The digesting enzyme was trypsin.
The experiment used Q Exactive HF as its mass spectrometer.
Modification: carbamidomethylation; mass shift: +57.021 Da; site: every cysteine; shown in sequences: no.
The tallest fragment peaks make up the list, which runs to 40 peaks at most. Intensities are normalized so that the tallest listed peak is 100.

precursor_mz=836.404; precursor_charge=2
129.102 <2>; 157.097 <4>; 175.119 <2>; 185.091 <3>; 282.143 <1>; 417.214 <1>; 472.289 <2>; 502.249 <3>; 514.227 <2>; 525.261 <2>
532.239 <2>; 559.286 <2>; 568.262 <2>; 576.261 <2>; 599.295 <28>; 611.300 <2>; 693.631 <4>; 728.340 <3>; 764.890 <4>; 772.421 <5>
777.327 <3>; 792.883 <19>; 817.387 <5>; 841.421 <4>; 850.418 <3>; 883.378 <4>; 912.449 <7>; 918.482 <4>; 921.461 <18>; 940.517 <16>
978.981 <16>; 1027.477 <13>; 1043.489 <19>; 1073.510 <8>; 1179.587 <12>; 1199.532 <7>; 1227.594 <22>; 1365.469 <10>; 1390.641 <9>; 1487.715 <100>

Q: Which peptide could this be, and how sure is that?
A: {"SPPYSLDALEPHMSK": 0.99}

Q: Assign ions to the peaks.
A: 129.102: y1-H2O, 157.097: a2, 185.091: b2, 282.143: b3, 502.249: y4, 514.227: b5-H2O, 532.239: b5, 576.261: int PYSLD, 599.295: y5, 728.340: y6, 792.883: y14²⁺, 841.421: y7, 912.449: y8, 1027.477: y9, 1073.510: b10, 1227.594: y11, 1390.641: y12, 1487.715: y13

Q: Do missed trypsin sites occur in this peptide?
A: None were missed.

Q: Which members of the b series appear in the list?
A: b2, b3, b5 and b10.

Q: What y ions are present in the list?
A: y4, y5, y6, y7, y8, y9, y11, y12, y13 and y14.

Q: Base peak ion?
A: The signal at m/z 1487.715 is annotated y13: the last 13 residues (PYSLDALEPHMSK), charge 1+.